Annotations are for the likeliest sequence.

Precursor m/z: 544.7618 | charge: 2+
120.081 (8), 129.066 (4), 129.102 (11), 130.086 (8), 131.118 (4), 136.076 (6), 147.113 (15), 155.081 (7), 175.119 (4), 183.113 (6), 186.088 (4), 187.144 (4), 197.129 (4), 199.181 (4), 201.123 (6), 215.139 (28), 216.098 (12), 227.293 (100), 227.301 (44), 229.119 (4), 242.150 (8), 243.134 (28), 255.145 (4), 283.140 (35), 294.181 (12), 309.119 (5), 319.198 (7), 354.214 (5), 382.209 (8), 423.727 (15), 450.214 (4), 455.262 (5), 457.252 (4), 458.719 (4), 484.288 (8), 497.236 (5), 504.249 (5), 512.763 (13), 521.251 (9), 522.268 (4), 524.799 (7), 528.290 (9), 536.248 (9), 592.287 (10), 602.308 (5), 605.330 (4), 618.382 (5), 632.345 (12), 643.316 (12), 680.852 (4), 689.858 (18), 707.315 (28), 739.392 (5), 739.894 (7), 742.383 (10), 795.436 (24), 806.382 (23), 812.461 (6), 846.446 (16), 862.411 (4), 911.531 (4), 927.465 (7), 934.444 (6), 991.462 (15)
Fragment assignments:
175.119 y1 +R
450.214 y4 +M[+15.9949]AG
521.251 y5 +A
592.287 y6 +A
707.315 y7 +D
806.382 y8 +V
934.444 y9 +Q
991.462 y10 +G
155.081 b2 +PG
283.140 b3 +Q
382.209 b4 +V
497.236 b5 +D
457.252 y5-CH4SO
528.290 y6-CH4SO
643.316 y7-CH4SO
742.383 y8-CH4SO
458.719 y9-H2O^2
927.465 y10-CH4SO
255.145 a3
354.214 a4
512.763 precursor-CH4SO^2
536.248 precursor-NH3^2
Peptide: PGQVDAAM[+15.9949]AGR 99%
Modifications: oxidation on M8
Chemical formula: C43H73N15O16S
Bond coverage: 8 of 10
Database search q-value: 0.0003
From protein: Vitronectin (VTN, P04004)
Position in protein: 343-353
Measured neutral mass: 1087.509 Da
Cleavage: one end was not made by the enzyme
Residues the ladder does not order: M8-G10

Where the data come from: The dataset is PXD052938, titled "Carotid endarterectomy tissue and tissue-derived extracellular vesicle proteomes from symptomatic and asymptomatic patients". The sample derives from Homo sapiens. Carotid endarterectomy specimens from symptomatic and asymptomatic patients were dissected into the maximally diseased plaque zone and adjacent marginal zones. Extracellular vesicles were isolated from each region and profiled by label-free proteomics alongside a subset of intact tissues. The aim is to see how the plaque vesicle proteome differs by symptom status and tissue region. Tissue was pulverised and extracted in RIPA buffer. EVs were isolated by collagenase digestion, size exclusion chromatography and density gradient ultracentrifugation. Digestion used the PreOmics iST kit (Lys-C/trypsin). Label-free LC-MS/MS was run on an Orbitrap Exploris 480. Protein cleavage by trypsin. Fragmentation: HCD; instrument: Orbitrap Exploris 480.